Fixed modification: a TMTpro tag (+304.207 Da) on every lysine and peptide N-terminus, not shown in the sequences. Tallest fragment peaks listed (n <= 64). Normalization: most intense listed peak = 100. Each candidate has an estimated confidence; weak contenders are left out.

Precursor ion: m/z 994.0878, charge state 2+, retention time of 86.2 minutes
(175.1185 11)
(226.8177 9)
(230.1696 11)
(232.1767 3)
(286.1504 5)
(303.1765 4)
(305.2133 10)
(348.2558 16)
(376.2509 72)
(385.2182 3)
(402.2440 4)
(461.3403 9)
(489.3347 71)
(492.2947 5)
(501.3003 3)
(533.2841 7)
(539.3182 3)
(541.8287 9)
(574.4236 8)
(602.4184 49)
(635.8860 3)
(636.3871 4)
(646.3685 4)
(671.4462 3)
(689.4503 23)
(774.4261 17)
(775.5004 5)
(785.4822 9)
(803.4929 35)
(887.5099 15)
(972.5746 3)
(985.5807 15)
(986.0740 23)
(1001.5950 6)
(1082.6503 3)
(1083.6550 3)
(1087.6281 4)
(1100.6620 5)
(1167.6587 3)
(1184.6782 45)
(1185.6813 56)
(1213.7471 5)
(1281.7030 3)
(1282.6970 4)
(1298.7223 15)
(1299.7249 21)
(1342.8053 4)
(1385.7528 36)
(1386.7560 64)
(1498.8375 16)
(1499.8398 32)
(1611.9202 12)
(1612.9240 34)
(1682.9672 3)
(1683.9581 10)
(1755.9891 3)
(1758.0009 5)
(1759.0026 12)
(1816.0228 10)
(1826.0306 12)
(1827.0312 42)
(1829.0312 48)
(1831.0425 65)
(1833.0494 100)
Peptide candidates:
* ALISNPTVIGAIMVQR	confident
Modifications: only the fixed ones
Calculated monoisotopic mass: 1986.1621 Da
Cleavages seen: 14 of 15
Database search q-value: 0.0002
Precursor neutral mass: 1986.161 Da
Order not fixed by the main ion series: G10-A11
Annotation: 376.2509 b1, 489.3347 b2, 1185.6813 y11 M+1, 602.4184 b3, 1184.6782 y11, 1385.7528 y13, 803.4929 b5, 986.0740 precursor-NH3++ M+1, 689.4503 b4, 1299.7249 y12 M+1, 774.4261 y7, 1498.8375 y14, 348.2558 a1, 1298.7223 y12, 887.5099 y8, 985.5807 precursor-NH3++, 1611.9202 y15, 175.1185 y1, 305.2133 tag ion, 785.4822 b5-H2O, 461.3403 a2, 574.4236 a3, 533.2841 y4, 1001.5950 b7, 1100.6620 b8, 775.5004 a5, 286.1504 y2-NH3, 1213.7471 b9, 1087.6281 y10, 646.3685 y5, 303.1765 y2, 1282.6970 y12-NH3 M+1, 402.2440 y3, 1281.7030 y12-NH3, 671.4462 b4-H2O, 385.2182 y3-NH3, 539.3182 internal PTVIGA, 1167.6587 y11-NH3, 1083.6550 b8-H2O M+1, 1082.6503 b8-H2O

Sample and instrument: Digestion: trypsin. Tandem mass spectra were obtained on Orbitrap Fusion Lumos.